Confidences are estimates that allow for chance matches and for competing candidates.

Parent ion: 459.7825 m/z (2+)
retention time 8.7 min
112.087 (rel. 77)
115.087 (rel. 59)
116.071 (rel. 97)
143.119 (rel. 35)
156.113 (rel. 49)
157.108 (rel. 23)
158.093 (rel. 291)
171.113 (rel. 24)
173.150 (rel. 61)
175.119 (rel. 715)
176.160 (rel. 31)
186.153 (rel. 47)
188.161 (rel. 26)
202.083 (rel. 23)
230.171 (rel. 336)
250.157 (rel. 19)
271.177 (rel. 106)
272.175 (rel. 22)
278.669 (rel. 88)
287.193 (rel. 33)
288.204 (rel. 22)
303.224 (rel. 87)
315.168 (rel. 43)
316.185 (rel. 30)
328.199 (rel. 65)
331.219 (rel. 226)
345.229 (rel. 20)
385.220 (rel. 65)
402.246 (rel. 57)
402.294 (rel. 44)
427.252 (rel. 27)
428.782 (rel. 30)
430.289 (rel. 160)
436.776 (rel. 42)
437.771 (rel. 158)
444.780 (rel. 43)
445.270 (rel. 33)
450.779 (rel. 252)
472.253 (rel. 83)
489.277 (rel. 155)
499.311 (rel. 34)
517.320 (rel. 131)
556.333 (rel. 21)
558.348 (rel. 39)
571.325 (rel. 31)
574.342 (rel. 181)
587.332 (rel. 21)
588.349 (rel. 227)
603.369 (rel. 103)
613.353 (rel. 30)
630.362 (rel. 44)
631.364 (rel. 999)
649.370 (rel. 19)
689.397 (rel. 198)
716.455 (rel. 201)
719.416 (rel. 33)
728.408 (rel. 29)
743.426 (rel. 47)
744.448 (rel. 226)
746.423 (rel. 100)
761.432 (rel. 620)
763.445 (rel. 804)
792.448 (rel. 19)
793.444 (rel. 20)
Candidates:
#1 [TMT6plex]-TVSGGLR (confidence 99%)
PTMs: a TMT 6/10/11-plex tag on the N-terminus
Molecular formula: C36[13C]4H72N11[15N]O12
Mass error: +0.8 ppm
Matched intensity: 64%
Bond coverage: 6 of 6
Species: Chlamydomonas reinhardtii
Order not shown by the fragments: none
Assignments: y1 175.119, y2 288.204, y3 345.229, y4 402.246, y5 489.277, y6 588.349, b1 331.219, b2 430.289, b3 517.320, b4 574.342, b5 631.364, b6 744.448, y1-H2O 157.108, y1-NH3 158.093, y2-NH3 271.177, y3-NH3 328.199, y4-NH3 385.220, y5-NH3 472.253, y6-NH3 571.325, b3-H2O 499.311, b4-H2O 556.333, b5-H2O 613.353, a1 303.224, a2 402.294, a5 603.369, a6 716.455, precursor-H2O++ 450.779, internal-GL-CO 143.119, internal-GL 171.113, internal-SGG 202.083, internal-SGGL 315.168, R-NH3 immonium 112.087, intact tag 230.171

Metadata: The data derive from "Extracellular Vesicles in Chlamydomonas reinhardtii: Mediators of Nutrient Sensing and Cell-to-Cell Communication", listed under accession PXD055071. The sample under study is from Chlamydomonas reinhardtii. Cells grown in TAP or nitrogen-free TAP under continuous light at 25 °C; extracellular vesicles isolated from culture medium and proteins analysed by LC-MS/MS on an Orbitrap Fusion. Digestion protease: trypsin. Recorded with HCD fragmentation (instrument: Orbitrap Fusion).